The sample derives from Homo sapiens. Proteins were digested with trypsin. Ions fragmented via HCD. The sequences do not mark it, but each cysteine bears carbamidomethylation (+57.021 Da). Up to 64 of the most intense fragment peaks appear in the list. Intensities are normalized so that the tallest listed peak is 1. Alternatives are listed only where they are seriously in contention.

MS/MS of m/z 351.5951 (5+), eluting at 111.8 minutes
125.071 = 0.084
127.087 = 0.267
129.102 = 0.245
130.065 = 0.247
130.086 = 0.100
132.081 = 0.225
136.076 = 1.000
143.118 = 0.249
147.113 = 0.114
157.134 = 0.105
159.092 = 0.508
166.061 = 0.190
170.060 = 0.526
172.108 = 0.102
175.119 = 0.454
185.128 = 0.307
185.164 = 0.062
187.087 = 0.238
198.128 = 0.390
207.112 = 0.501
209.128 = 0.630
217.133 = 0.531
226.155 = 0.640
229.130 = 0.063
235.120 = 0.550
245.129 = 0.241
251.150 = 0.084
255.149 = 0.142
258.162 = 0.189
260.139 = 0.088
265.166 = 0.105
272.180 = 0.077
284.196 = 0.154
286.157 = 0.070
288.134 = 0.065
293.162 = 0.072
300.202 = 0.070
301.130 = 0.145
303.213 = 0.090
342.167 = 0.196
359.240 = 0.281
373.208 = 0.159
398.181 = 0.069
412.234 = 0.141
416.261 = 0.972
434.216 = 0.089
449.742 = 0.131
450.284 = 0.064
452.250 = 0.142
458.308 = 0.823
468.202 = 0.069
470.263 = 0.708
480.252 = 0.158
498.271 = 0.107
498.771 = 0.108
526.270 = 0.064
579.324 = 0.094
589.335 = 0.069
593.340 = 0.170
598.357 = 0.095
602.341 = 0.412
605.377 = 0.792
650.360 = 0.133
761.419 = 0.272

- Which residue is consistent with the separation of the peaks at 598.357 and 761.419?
  That is a gap of 163.062, so it matches tyrosine (Y) (residue mass 163.063).

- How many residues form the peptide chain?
  14 amino acid residues.

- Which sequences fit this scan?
  KPWLAYPHYKPPEK
Confidence: firm
Next best: none found

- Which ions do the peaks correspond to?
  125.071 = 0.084 ?
127.087 = 0.267 ?
129.102 = 0.245 y1-H2O
130.065 = 0.247 ?
130.086 = 0.100 y1-NH3
132.081 = 0.225 ?
136.076 = 1.000 imm Y
143.118 = 0.249 ?
147.113 = 0.114 y1
157.134 = 0.105 ?
159.092 = 0.508 imm W
166.061 = 0.190 ?
170.060 = 0.526 ?
172.108 = 0.102 ?
175.119 = 0.454 ?
185.128 = 0.307 ?
185.164 = 0.062 ?
187.087 = 0.238 ?
198.128 = 0.390 ?
207.112 = 0.501 ?
209.128 = 0.630 b2-NH3
217.133 = 0.531 ?
226.155 = 0.640 b2
229.130 = 0.063 ?
235.120 = 0.550 ?
245.129 = 0.241 ?
251.150 = 0.084 ?
255.149 = 0.142 ?
258.162 = 0.189 ?
260.139 = 0.088 ?
265.166 = 0.105 ?
272.180 = 0.077 ?
284.196 = 0.154 ?
286.157 = 0.070 ?
288.134 = 0.065 ?
293.162 = 0.072 ?
300.202 = 0.070 ?
301.130 = 0.145 ?
303.213 = 0.090 ?
342.167 = 0.196 ?
359.240 = 0.281 ?
373.208 = 0.159 y3
398.181 = 0.069 internal-YPH
412.234 = 0.141 b3
416.261 = 0.972 ?
434.216 = 0.089 ?
449.742 = 0.131 y7 2+
450.284 = 0.064 ?
452.250 = 0.142 y4-H2O
458.308 = 0.823 ?
468.202 = 0.069 ?
470.263 = 0.708 y4
480.252 = 0.158 ?
498.271 = 0.107 y8 2+
498.771 = 0.108 y8 2+ isotope
526.270 = 0.064 ?
579.324 = 0.094 b5-NH3
589.335 = 0.069 ?
593.340 = 0.170 ?
598.357 = 0.095 y5
602.341 = 0.412 ?
605.377 = 0.792 ?
650.360 = 0.133 ?
761.419 = 0.272 y6

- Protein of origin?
  Prenylcysteine oxidase 1 (PCYOX1, Q9UHG3), residues 431 to 444.